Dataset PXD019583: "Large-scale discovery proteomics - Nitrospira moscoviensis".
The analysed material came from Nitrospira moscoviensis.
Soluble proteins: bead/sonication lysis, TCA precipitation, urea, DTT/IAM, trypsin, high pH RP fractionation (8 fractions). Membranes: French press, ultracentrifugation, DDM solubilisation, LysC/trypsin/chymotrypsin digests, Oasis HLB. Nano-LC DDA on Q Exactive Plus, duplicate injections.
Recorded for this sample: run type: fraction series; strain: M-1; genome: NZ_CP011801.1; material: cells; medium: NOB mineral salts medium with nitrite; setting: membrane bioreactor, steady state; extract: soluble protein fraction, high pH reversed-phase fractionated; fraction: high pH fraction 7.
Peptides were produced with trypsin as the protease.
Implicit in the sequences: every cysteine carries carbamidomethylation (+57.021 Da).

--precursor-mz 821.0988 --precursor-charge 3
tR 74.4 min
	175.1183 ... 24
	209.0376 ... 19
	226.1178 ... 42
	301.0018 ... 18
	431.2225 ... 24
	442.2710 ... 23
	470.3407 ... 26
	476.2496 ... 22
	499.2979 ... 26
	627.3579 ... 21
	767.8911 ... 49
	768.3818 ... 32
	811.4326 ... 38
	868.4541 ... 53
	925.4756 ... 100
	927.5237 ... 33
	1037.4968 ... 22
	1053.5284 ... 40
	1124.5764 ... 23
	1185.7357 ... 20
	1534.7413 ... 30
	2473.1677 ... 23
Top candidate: ASGLFVLPAAPQGGAAQGGPSGAGPAVR
Probability correct: 0.90
Next best: none found
Modified residues: none
Molecular formula: C108H173N33O33
Theoretical neutral mass: 2460.2874 Da
Precursor error: -5.2 ppm
Share of listed intensity explained: 74%
Bonds covered: 11 of 27
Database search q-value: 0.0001
Protein match: General secretion pathway protein C (NITMOv2_2104, A0A0K2GC34)
Stretches of unproven order: A1-F5, V6-A10, P11-A15, P20-S21, G22-A23, P25-V27
What each peak is: 175.1183 y1, 442.2710 y4, 499.2979 y5, 627.3579 y7, 811.4326 y9, 868.4541 y10, 925.4756 y11, 1053.5284 y12, 1124.5764 y13, 1534.7413 y18, 767.8911 y18 2+, 476.2496 b5, 927.5237 b10, 226.1178 internal-PQ